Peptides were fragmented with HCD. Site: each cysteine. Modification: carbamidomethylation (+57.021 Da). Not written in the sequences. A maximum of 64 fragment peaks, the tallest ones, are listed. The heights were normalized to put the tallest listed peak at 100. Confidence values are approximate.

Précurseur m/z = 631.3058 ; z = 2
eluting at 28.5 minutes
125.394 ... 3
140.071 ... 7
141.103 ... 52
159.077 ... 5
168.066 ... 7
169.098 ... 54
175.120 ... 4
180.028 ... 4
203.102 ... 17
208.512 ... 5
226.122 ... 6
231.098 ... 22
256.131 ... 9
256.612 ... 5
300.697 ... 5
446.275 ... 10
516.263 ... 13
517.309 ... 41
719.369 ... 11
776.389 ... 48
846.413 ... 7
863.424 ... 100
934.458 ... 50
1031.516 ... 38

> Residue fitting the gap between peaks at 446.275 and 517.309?
It works out to 71.034, which fits alanine (A) (residue mass 71.037).

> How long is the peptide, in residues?
Its length is 13 residues.

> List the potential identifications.
1. TEPASGSDAASIR [confident]

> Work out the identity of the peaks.
y1 at 175.120 | y4 at 446.275 | y5 at 517.309 | y7 at 719.369 | y8 at 776.389 | y9 at 863.424 | y10 at 934.458 | y11 at 1031.516 | y11++ at 516.263 | b2 at 231.098 | a2 at 203.102 | internal PA-CO at 141.103 | internal AS at 159.077 | internal PA at 169.098 | internal PAS at 256.131

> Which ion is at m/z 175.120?
The peak at m/z 175.120 is the ion y1, which here means the last residue (R), charge 1+.